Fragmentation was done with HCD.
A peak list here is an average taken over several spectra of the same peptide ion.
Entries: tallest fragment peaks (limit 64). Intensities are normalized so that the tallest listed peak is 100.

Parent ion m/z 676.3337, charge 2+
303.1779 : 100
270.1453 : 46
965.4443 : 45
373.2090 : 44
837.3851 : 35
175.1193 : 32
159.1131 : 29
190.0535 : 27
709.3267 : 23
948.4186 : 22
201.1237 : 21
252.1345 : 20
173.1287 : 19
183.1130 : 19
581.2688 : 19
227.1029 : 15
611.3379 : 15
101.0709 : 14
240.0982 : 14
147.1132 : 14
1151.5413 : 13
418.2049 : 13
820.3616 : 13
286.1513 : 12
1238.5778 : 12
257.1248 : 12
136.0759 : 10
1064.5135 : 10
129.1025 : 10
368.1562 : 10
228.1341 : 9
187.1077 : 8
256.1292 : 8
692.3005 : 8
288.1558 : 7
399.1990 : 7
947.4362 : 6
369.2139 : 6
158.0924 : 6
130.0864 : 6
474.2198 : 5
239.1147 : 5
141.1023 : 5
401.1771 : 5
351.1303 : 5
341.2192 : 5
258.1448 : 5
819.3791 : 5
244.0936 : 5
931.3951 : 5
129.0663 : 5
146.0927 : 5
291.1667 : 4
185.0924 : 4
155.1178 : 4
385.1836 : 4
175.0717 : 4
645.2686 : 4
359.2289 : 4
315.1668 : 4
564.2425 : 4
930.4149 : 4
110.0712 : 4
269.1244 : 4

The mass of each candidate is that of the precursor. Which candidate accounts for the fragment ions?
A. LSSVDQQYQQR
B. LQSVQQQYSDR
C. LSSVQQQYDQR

It is C, LSSVQQQYDQR. b and y ions that find a matching peak: 8 for A, 2 for B and 12 for C.

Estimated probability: 99%
Peaks accounted for: 303.1779 (y2), 270.1453 (b3-H2O), 965.4443 (y7), 837.3851 (y6), 175.1193 (y1), 159.1131 (SV-CO internal), 709.3267 (y5), 948.4186 (y7-NH3), 201.1237 (b2), 173.1287 (a2), 183.1130 (b2-H2O), 581.2688 (y4), 101.0709 (imm(Q)), 1151.5413 (y9), 418.2049 (y3), 820.3616 (y6-NH3), 286.1513 (y2-NH3), 1238.5778 (y10), 257.1248 (QQ internal), 136.0759 (imm(Y)), 1064.5135 (y8), 228.1341 (VQ internal), 187.1077 (SV internal), 692.3005 (y5-NH3), 288.1558 (b3), 947.4362 (y7-H2O), 369.2139 (b4-H2O), 158.0924 (y1-NH3), 474.2198 (y7-H2O²⁺), 401.1771 (y3-NH3), 819.3791 (y6-H2O), 244.0936 (DQ internal), 385.1836 (QQQ internal), 175.0717 (SS internal), 315.1668 (SVQ internal), 564.2425 (y4-NH3)